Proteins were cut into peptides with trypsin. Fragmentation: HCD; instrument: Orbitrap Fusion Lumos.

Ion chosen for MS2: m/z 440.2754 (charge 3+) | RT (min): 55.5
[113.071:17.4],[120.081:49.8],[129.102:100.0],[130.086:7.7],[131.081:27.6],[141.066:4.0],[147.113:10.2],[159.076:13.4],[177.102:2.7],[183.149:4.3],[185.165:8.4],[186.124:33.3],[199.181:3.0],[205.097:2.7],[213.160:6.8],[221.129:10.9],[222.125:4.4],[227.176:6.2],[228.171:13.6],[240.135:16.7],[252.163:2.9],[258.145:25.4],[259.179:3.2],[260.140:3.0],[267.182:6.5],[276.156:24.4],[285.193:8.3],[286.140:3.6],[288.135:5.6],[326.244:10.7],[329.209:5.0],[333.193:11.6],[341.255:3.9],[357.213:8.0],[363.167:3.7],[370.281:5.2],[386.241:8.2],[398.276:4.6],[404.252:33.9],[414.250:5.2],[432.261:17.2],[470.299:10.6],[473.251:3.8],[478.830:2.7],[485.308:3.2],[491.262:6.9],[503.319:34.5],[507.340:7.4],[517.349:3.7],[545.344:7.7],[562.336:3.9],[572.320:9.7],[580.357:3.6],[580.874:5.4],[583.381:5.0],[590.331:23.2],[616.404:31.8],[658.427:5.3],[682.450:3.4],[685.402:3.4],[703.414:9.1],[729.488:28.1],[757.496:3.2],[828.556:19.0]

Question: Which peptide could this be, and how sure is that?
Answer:
  GTFGKVILVKEK | 0.99

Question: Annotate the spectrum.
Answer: 120.081: Imm-F | 129.102: y1-H2O | 130.086: y1-NH3 | 131.081: a2 | 141.066: b2-H2O | 147.113: y1 | 159.076: b2 | 177.102: int(FG-CO) | 185.165: int(VI-CO) | 186.124: int(GK) | 199.181: int(IL-CO) | 205.097: int(FG) | 213.160: int(VI) | 227.176: int(IL) | 228.171: int(KV) | 252.163: y4^2+ | 258.145: y2-H2O | 276.156: y2 | 285.193: int(GKV) | 288.135: b3-H2O | 326.244: int(VIL) | 333.193: int(FGK) | 341.255: int(KVI) | 357.213: int(VKE) | 363.167: b4 | 386.241: y3-H2O | 398.276: int(GKVI) | 404.252: y3 | 432.261: int(FGKV) | 470.299: int(LVKE) | 473.251: b5-H2O | 478.830: y8^2+ | 485.308: y4-H2O | 491.262: b5 | 503.319: y4 | 507.340: y9^2+ | 562.336: a6 | 572.320: b6-H2O | 580.874: y10^2+ | 590.331: b6 | 616.404: y5 | 685.402: b7-H2O | 703.414: b7 | 729.488: y6 | 828.556: y7

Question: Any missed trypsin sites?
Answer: 2, C-terminal to K5 and K10.

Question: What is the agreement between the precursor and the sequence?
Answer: A theoretical m/z of 440.2746 puts the error at +1.8 ppm.

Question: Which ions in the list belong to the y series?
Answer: y1, y2, y3, y4, y5, y6, y7, y8, y9 and y10.

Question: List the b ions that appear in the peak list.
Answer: b2, b4, b5, b6 and b7.